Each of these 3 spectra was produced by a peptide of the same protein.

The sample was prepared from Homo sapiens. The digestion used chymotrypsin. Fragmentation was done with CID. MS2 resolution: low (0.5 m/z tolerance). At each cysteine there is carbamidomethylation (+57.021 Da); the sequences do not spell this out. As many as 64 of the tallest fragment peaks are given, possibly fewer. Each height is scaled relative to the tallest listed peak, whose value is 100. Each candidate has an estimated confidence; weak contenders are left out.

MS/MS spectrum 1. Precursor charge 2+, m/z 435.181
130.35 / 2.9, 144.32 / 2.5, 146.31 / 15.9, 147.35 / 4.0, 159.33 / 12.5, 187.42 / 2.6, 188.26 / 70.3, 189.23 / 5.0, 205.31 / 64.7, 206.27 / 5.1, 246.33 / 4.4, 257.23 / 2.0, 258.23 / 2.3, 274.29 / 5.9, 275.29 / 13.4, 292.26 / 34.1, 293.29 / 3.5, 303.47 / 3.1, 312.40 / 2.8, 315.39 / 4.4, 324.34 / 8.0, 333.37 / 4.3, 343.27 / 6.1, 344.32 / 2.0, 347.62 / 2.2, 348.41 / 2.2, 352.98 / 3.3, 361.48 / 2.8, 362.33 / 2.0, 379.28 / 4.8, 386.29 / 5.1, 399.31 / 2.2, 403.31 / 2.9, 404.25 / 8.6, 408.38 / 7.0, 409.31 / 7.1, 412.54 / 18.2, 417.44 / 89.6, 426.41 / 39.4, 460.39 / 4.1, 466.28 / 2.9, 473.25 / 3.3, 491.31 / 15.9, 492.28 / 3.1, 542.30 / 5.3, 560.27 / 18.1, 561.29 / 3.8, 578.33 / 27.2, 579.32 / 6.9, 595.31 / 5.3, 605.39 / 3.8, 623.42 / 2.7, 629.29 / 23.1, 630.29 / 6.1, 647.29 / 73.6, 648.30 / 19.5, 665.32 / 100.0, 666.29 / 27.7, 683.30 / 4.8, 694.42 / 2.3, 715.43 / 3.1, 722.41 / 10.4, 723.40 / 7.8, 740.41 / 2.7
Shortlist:
- HHESSSW (99%)
Identified fragments:
- immonium W, 159.33
- y1, 205.31
- b2-H2O, 257.23
- y2-H2O, 274.29
- b2, 275.29
- y2, 292.26
- y3, 379.28
- b3-H2O, 386.29
- b3, 404.25
- p-H2O++, 426.41
- y4, 466.28
- b4-H2O, 473.25
- b4, 491.31
- b4 isotope, 492.28
- b5-H2O, 560.27
- b5-H2O isotope, 561.29
- b5, 578.33
- b5 isotope, 579.32
- y5, 595.31
- b6-H2O, 647.29
- b6-H2O isotope, 648.30
- b6, 665.32
- b6 isotope, 666.29

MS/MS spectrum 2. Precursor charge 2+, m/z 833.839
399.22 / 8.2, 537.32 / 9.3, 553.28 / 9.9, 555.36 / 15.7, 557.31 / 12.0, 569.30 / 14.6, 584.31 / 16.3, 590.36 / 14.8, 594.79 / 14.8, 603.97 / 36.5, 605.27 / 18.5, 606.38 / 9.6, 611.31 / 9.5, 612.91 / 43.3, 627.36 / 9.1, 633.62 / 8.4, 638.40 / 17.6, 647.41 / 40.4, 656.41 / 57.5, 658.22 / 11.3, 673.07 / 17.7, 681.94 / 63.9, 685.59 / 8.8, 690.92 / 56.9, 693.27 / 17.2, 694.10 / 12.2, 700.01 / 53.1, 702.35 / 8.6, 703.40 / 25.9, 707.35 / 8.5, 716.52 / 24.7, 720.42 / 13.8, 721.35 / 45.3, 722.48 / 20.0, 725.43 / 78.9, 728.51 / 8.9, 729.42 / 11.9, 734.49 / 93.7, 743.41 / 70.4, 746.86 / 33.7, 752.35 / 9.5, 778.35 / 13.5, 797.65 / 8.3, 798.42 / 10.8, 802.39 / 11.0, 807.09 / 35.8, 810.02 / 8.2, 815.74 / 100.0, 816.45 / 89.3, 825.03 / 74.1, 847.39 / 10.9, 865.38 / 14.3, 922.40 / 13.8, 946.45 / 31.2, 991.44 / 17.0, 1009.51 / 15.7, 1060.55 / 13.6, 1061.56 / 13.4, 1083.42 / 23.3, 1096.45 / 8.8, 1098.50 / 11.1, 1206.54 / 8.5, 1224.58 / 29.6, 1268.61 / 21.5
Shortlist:
- SSSHGQHGSGSSQSSSY (99%)
Identified fragments:
- b4, 399.22
- y5-H2O, 553.28
- b6, 584.31
- b13++, 612.91
- b14++, 656.41
- y6, 658.22
- b15++, 700.01
- b7-H2O, 703.40
- b7, 721.35
- b7 isotope, 722.48
- b16++, 743.41
- y15++, 746.86
- b8, 778.35
- y8, 802.39
- p-H2O++, 825.03
- b9-H2O, 847.39
- b9, 865.38
- b10, 922.40
- y10, 946.45
- b11-H2O, 991.44
- b11, 1009.51
- y11, 1083.42
- b12, 1096.45
- b13-H2O, 1206.54
- b13, 1224.58
- y13, 1268.61

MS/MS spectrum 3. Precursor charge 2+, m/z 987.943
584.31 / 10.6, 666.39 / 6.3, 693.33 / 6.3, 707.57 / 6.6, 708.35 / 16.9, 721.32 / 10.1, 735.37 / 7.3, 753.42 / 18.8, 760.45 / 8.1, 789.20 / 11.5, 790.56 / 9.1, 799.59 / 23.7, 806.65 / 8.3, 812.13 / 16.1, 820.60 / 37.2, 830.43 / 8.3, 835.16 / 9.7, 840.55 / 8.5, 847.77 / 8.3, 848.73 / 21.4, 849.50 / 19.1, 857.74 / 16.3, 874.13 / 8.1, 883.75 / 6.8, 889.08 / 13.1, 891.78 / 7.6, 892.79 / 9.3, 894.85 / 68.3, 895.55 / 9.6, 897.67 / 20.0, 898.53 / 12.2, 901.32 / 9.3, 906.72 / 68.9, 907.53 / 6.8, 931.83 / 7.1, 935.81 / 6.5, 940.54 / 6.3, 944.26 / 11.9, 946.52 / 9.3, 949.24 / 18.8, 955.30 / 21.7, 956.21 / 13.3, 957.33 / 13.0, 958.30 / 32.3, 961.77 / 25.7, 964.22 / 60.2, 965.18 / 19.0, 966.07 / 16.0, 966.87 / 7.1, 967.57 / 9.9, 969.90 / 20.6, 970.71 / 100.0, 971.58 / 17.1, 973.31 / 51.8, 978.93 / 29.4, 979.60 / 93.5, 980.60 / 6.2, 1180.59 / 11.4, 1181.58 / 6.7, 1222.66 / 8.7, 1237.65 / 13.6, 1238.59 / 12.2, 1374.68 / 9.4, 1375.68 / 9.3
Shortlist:
- SSSHGQHGSGSGRSSSRGPY (99%)
Identified fragments:
- b6, 584.31
- y6, 666.39
- a7, 693.33
- b7, 721.32
- y7-H2O, 735.37
- y7, 753.42
- b8-H2O or y15++, 760.45
- b17++, 820.60
- p-H2O++, 978.93
- b13, 1222.66

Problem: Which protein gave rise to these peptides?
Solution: Hornerin (HRNR, Q86YZ3).